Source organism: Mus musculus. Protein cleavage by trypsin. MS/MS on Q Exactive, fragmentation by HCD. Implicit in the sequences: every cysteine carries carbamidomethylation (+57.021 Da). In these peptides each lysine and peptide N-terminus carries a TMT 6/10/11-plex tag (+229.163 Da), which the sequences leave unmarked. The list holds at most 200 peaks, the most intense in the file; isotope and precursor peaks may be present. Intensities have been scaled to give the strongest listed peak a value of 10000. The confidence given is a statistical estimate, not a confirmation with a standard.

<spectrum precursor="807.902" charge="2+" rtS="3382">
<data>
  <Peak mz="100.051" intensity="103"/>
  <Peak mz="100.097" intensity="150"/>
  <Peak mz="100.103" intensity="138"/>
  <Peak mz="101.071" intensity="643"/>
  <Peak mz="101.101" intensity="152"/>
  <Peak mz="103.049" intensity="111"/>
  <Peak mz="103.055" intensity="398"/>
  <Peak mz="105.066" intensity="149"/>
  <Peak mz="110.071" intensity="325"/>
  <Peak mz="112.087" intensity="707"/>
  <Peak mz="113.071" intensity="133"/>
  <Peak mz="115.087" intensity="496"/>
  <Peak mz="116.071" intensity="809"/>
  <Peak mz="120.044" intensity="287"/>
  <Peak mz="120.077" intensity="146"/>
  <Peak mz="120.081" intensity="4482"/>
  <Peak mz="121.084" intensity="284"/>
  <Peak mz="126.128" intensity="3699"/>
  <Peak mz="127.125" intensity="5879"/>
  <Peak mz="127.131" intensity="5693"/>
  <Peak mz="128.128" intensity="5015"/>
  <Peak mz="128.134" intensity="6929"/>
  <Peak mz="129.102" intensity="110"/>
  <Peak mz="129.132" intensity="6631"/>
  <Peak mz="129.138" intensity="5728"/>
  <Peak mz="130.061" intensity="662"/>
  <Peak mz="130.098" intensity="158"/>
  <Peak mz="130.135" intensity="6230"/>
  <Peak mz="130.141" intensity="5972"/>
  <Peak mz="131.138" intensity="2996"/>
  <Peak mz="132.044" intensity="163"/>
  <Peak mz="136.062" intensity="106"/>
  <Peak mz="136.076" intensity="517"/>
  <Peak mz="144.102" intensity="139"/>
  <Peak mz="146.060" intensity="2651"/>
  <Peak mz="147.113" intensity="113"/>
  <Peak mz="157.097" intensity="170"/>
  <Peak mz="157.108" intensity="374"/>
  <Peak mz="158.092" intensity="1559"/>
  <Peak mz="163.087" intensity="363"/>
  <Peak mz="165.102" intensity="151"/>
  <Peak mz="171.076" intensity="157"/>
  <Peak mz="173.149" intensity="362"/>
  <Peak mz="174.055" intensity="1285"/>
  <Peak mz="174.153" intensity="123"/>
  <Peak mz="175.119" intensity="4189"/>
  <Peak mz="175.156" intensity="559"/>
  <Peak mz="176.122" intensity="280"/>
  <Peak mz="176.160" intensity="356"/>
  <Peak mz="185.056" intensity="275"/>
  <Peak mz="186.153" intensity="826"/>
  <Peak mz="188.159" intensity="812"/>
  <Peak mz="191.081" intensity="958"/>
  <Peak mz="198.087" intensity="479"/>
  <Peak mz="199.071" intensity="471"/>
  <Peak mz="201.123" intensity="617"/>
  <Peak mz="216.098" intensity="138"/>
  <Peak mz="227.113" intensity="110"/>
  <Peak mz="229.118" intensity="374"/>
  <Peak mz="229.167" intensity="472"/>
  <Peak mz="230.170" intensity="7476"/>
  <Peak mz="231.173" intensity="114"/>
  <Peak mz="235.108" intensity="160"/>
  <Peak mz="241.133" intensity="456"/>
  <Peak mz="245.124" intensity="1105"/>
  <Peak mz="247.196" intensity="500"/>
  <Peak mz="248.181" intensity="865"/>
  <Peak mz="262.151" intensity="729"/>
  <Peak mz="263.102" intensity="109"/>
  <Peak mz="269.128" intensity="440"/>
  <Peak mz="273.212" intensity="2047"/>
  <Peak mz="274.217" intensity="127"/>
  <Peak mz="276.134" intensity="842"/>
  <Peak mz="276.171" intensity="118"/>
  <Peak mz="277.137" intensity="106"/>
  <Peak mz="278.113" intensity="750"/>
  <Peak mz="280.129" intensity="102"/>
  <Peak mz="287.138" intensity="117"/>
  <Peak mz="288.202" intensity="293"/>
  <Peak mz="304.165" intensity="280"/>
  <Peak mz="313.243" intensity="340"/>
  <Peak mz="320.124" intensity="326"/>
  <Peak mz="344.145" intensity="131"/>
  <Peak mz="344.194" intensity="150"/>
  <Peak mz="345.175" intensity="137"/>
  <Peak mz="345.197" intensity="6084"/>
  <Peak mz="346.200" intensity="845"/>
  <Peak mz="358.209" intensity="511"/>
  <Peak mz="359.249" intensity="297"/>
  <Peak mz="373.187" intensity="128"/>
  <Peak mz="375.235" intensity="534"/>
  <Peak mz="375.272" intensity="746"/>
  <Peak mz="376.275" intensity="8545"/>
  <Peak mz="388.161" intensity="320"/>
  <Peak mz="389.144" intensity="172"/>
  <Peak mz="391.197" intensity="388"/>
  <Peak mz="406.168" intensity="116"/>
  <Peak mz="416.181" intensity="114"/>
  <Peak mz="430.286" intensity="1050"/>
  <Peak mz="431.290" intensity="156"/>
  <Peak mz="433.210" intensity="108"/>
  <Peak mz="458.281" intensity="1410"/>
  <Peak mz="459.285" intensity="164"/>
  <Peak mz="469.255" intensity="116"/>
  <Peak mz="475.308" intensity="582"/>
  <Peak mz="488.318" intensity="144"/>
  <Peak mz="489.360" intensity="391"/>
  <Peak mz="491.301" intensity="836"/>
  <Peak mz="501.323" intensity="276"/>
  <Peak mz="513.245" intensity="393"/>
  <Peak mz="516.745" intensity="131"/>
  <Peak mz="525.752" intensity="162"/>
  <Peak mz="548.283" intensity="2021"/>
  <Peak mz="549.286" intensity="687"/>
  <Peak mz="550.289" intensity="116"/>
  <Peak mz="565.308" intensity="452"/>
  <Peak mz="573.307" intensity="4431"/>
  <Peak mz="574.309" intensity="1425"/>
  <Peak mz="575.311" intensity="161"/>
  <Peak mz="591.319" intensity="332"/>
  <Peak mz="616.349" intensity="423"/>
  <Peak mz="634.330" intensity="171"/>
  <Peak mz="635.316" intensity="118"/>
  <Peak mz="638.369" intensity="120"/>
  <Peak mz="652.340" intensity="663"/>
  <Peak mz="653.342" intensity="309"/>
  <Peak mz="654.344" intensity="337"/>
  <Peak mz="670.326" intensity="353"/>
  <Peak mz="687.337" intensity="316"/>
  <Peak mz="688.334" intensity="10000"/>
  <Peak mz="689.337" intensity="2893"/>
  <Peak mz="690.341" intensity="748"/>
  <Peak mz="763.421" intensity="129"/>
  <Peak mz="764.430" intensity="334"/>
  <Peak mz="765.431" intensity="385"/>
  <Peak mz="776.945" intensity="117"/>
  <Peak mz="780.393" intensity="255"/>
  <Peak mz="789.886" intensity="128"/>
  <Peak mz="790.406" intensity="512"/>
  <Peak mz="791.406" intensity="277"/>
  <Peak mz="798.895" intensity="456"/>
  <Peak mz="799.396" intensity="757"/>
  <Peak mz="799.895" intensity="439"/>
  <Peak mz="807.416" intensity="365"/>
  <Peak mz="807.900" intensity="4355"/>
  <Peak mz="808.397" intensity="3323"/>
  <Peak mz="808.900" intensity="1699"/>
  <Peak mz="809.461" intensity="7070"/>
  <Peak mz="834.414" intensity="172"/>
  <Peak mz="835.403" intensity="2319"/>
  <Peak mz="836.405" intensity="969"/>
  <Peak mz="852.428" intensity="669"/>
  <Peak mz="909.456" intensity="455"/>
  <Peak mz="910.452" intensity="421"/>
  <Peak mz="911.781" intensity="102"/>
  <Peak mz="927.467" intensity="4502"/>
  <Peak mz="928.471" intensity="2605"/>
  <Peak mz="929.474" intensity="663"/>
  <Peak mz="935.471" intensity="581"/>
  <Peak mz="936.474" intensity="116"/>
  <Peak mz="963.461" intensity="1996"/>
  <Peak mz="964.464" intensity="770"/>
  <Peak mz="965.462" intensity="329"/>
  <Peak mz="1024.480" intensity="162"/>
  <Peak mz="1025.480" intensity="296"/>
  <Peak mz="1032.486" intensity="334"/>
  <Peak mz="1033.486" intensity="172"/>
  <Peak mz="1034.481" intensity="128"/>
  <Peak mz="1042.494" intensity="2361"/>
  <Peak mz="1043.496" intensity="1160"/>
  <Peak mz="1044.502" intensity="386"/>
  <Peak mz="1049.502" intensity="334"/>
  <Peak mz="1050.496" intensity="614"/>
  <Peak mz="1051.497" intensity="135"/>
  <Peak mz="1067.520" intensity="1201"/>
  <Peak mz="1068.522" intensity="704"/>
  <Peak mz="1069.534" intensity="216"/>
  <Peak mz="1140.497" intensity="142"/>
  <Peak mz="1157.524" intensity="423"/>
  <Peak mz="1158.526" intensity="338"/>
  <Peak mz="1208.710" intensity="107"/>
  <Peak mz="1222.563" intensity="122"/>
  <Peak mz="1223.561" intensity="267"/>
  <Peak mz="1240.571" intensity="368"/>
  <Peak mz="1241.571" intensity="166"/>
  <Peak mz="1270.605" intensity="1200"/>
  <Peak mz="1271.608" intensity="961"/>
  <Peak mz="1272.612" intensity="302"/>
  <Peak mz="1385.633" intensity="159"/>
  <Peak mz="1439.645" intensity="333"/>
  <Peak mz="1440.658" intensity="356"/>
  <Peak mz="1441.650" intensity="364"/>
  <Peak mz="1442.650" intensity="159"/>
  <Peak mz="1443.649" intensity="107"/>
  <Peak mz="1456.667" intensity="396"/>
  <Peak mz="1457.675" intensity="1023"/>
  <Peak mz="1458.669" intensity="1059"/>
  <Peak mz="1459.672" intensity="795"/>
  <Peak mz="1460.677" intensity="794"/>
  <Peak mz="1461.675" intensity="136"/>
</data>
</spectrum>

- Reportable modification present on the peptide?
  Modified: yes (oxidation to kynurenine on W8).

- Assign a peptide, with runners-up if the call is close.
  DLDDFQSW(kyn)LSR, probability 0.90

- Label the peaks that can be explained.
  688.334	b4+
230.170	cleaved tag
128.134	reporter ion
129.132	reporter ion
130.135	reporter ion
345.197	b1+
130.141	reporter ion
127.125	reporter ion
129.138	reporter ion
127.131	reporter ion
128.128	reporter ion
927.467	y7+
120.081	imm. F
573.307	b3+
807.900	prec++
175.119	y1+
126.128	reporter ion
808.397	prec++ isotope
131.138	reporter ion
689.337	b4+ isotope
928.471	y7+ isotope
1042.494	y8+
835.403	b5+
548.283	y4-NH3+
963.461	b6+
808.900	prec++ 2nd isotope
158.092	y1-NH3+
574.309	b3+ isotope
458.281	b2+
1270.605	y10+
1043.496	y8+ isotope
245.124	y2-NH3+
430.286	a2+
836.405	b5+ isotope
1271.608	y10+ isotope
346.200	b1+ isotope
276.134	int. FQ
964.464	b6+ isotope
799.396	prec-H2O++ isotope
278.113	int. SW(kyn)
690.341	b4+ 2nd isotope
262.151	y2+
112.087	imm. R-NH3
549.286	y4-NH3+ isotope
929.474	y7+ 2nd isotope
652.340	y5+
101.071	imm. Q
201.123	int. LS
1050.496	b7+
935.471	a6+
375.235	y3+
358.209	y3-NH3+
198.087	int. QS-H2O
798.895	prec-H2O++
909.456	y7-H2O+
565.308	y4+
799.895	prec-H2O++ 2nd isotope
1157.524	y9+
910.452	y7-H2O+ isotope
391.197	int. SW(kyn)L
1044.502	y8+ 2nd isotope
157.108	y1-H2O+
229.118	int. LD
1240.571	b8+
670.326	b4-H2O+
1158.526	y9+ isotope
1032.486	b7-H2O+
965.462	b6+ 2nd isotope
653.342	y5+ isotope
1272.612	y10+ 2nd isotope
121.084	imm. F isotope
304.165	int. W(kyn)L
176.122	y1+ isotope
780.393	y6+
1033.486	b7-H2O+ isotope
634.330	y5-H2O+
1241.571	b8+ isotope
459.285	b2+ isotope
1024.480	y8-H2O+
575.311	b3+ 2nd isotope
235.108	int. DF-CO
431.290	a2+ isotope
1140.497	y9-NH3+
216.098	int. QS
1051.497	b7+ isotope
344.145	int. LDD
1034.481	b7-H2O+ 2nd isotope
373.187	int. SW(kyn)L-H2O
1222.563	b8-H2O+
276.171	int. W(kyn)L-CO
635.316	y5-NH3+
550.289	y4-NH3+ 2nd isotope
936.474	a6+ isotope
231.173	cleaved tag isotope
263.102	int. DF
277.137	int. FQ isotope

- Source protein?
  Spectrin beta chain, non-erythrocytic 1 (Sptbn1, Q62261), residues 1070 to 1080.

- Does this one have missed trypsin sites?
  No missed sites.

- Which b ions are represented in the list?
  b1, b2, b3, b4, b5, b6, b7 and b8.

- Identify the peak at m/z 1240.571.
  The annotation at m/z 1240.571 is b8+, which stands for the first 8 residues (DLDDFQSW), charge 1+.